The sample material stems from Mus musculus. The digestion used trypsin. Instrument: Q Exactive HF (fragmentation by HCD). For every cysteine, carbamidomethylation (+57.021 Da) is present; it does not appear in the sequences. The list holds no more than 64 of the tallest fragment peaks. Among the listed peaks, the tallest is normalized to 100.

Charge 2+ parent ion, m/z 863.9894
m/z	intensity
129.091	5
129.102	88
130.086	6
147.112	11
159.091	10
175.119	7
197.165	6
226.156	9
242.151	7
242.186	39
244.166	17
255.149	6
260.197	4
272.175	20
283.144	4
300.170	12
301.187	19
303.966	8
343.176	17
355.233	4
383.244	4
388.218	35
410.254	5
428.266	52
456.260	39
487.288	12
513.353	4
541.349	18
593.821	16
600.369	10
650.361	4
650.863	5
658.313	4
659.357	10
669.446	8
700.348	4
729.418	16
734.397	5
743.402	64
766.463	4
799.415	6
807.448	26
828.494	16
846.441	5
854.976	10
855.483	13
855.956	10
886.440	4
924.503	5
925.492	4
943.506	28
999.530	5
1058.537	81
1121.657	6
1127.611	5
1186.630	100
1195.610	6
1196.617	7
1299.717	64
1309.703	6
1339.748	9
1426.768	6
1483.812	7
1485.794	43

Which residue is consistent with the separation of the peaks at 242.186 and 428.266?
Measured gap 186.080 versus residue mass 186.079: a match to tryptophan (W).

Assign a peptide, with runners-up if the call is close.
* IKWLKDDVELVSGPK (confidence 99%)

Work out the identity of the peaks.
* 129.102 = y_1-H2O
* 130.086 = y_1-NH3
* 147.112 = y_1
* 159.091 = immonium W
* 226.156 = y_2-H2O
* 242.186 = b_2
* 244.166 = y_2
* 272.175 = WL-CO internal
* 300.170 = WL internal
* 301.187 = y_3
* 388.218 = y_4
* 410.254 = b_3-H2O
* 428.266 = b_3
* 487.288 = y_5
* 513.353 = a_4
* 541.349 = b_4
* 593.821 = y_11++
* 600.369 = y_6
* 650.361 = y_12++
* 650.863 = y_12++ isotope
* 669.446 = b_5
* 729.418 = y_7
* 734.397 = y_13-H2O++
* 743.402 = y_13++
* 766.463 = b_6-H2O
* 807.448 = y_14++
* 828.494 = y_8
* 854.976 = parent-H2O++
* 855.483 = parent-NH3++
* 925.492 = y_9-H2O
* 943.506 = y_9
* 1058.537 = y_10
* 1127.611 = b_9
* 1186.630 = y_11
* 1299.717 = y_12
* 1339.748 = b_11
* 1483.812 = b_13
* 1485.794 = y_13

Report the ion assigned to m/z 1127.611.
For m/z 1127.611, the assignment is b_9: the first 9 residues (IKWLKDDVE), charge 1+.

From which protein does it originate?
Titin (Ttn, A2ASS6), residues 6249 to 6263.